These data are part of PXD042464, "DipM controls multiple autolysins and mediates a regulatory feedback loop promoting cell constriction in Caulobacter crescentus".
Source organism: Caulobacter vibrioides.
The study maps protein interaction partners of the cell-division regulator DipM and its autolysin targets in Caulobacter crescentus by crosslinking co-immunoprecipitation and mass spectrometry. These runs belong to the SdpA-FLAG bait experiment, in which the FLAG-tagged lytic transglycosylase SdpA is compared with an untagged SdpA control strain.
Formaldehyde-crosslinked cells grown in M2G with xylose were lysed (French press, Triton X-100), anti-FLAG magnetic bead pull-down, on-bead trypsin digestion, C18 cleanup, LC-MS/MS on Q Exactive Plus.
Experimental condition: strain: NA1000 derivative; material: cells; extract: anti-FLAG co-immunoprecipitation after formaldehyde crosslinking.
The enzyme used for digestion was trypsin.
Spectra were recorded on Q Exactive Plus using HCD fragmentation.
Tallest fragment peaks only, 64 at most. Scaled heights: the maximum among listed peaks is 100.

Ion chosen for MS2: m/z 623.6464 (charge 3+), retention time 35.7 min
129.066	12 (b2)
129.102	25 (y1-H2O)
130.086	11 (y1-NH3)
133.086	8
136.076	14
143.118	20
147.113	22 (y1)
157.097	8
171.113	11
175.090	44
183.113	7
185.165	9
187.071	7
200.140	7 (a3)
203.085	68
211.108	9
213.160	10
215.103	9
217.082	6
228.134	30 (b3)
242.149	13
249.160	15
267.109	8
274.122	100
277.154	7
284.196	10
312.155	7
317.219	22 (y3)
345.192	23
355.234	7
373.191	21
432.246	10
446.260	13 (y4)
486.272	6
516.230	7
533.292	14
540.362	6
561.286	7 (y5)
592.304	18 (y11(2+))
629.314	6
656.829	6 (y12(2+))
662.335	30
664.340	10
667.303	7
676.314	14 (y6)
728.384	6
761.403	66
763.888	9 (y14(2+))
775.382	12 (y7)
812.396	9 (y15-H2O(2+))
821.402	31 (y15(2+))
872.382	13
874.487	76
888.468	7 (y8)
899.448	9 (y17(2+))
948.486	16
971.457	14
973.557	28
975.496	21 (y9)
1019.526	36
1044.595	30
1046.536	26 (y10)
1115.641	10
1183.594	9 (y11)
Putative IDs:
1. AGVDTIEHASLVDDEGIK 99%
Elemental formula: C79H129N21O31
Precursor mass error: +0.6 ppm
Intensity explained: 28%
Backbone bonds with an ion: 15 of 17
Source protein: L-lysine/L-arginine carboxypeptidase (CCNA_02754, A0A0H3CAM5)
Location: 268-285
Precursor neutral mass: 1867.917 Da
Residues the ladder does not order: T5-I6, G16-I17